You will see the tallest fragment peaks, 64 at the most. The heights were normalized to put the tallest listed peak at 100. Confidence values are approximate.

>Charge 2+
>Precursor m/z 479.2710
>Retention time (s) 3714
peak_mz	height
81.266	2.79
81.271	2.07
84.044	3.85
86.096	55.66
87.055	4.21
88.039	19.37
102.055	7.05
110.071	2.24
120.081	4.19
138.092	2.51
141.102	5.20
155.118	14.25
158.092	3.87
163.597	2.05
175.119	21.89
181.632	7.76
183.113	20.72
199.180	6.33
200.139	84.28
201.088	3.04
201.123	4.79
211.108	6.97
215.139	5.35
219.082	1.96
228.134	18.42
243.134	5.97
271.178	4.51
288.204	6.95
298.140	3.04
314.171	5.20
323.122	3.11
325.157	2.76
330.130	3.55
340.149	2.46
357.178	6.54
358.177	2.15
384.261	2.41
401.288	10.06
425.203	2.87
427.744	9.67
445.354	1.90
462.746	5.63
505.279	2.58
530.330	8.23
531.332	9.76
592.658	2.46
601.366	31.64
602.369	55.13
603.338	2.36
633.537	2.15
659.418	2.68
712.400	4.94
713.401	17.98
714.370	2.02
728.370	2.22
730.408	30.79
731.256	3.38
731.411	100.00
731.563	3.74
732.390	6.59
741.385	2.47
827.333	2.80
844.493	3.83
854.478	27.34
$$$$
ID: NLEAEILR
Conf.: 99%
Close rivals: n/a
Modified residues: none; Intensity explained: 47%; Observed mass: 956.527 Da
Peak labels: a2 200.14; imm. L/I 86.10; y5 601.37; y6 730.41; y1 175.12; b2 228.13; y3 401.29; y4 530.33; imm. E 102.06; b2-NH3 211.11; y2 288.20; b3 357.18; LE internal 243.13; LE-CO internal 215.14; LEA internal 314.17; y6-H2O 712.40; y2-NH3 271.18; a1 87.06; y1-NH3 158.09; imm. E-H2O 84.04; EAE internal 330.13; EA internal 201.09; b3-NH3 340.15; y3-NH3 384.26

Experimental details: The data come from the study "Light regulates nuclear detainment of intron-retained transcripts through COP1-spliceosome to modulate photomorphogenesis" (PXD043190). Source organism: Arabidopsis thaliana. Recorded for this sample: genotype: DCS2 overexpression (YFP tag); treatment: immunoprecipitation bait DCS2 (YFP tag). Cleavage enzyme: trypsin. The measurements used Orbitrap Fusion as the mass spectrometer and HCD for fragmentation.